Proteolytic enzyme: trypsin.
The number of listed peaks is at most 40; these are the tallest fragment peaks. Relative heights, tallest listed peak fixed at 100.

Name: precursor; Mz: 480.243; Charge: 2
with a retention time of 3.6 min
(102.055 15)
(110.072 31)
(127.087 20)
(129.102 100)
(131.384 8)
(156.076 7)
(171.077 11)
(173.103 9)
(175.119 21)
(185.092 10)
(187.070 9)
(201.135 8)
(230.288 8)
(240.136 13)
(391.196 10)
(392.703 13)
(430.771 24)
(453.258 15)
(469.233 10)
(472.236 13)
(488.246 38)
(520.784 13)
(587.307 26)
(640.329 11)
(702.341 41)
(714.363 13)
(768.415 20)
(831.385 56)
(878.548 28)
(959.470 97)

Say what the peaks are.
{"175.119": "y(1)", "391.196": "y(3)", "488.246": "y(4)", "702.341": "y(6)", "831.385": "y(7)", "472.236": "b(4)", "240.136": "b(2)-H2O", "102.055": "immonium E"}

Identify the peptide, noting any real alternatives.
KEDVPSER
Posterior probability: 0.99

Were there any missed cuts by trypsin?
Missed cleavage count: 1; located after K1.